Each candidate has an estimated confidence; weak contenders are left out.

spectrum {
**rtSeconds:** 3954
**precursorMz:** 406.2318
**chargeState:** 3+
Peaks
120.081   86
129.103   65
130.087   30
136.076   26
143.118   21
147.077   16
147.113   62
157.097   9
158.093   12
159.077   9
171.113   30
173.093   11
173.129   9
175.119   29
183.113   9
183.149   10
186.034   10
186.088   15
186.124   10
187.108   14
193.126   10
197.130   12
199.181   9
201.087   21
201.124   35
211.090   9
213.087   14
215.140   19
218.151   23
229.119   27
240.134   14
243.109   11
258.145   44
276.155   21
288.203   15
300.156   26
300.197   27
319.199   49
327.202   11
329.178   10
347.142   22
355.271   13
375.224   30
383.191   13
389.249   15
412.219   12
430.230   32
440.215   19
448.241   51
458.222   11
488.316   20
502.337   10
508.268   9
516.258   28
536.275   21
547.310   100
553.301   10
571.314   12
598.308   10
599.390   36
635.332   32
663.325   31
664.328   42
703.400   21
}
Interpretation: VAEITGVVETAK
Match confidence: high, 99%
Molecular formula: C53H93N13O19; Precursor mass error: +2.1 ppm; Share of listed intensity explained: 42%; Protein's organism: Homo sapiens; Order not shown by the fragments: V1-A2, I4-T5
Annotated peaks: 129.103 y1-H2O; 130.087 y1-NH3; 143.118 a2; 147.113 y1; 171.113 b2; 201.124 y2-NH3; 218.151 y2; 240.134 internal-TGV-H2O; 258.145 internal-TGV; 300.156 b3; 319.199 y3; 430.230 y4-H2O; 448.241 y4; 547.310 y5; 553.301 b6-H2O; 571.314 b6; 703.400 y7

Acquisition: The analysed material came from Homo sapiens. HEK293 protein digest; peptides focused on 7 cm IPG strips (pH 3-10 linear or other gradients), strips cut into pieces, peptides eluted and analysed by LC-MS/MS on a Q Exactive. Experimental condition: run type: fraction series; strain: HEK293; material: cells; dose: 250 µg peptide; fraction: 03. Proteins were subjected to digestion with trypsin. Which fragmentation method? HCD.